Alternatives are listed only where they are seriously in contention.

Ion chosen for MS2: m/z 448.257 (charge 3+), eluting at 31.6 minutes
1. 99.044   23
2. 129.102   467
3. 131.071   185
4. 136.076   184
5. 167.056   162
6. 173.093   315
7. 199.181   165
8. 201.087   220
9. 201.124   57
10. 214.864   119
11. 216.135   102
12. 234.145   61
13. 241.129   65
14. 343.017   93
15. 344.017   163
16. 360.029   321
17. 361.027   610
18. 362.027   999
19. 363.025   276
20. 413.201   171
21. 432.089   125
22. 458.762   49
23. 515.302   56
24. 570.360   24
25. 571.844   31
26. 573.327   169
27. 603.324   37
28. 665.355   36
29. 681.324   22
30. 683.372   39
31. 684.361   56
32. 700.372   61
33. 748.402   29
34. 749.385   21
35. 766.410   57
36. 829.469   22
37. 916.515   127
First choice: AEIISKQPELSK (prob. 99%)
PTMs: none
Chemical formula: C59H103N15O20
Calculated monoisotopic mass: 1341.7504 Da
Share of listed intensity explained: 30%
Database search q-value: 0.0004
Measured neutral mass: 1341.749 Da
Matched peaks:
- 129.102: y1-H2O
- 173.093: a2
- 201.087: b2
- 216.135: y2-H2O
- 234.145: y2
- 458.762: y8++
- 515.302: y9++
- 571.844: y10++
- 573.327: y5
- 683.372: y6-H2O
- 684.361: y6-NH3
- 916.515: y8

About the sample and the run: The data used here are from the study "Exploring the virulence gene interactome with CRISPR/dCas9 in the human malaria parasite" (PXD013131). Taxon: Plasmodium falciparum 3D7. Enzyme: trypsin. Mass spectrometer: Q Exactive HF-X. Fragmentation method: HCD.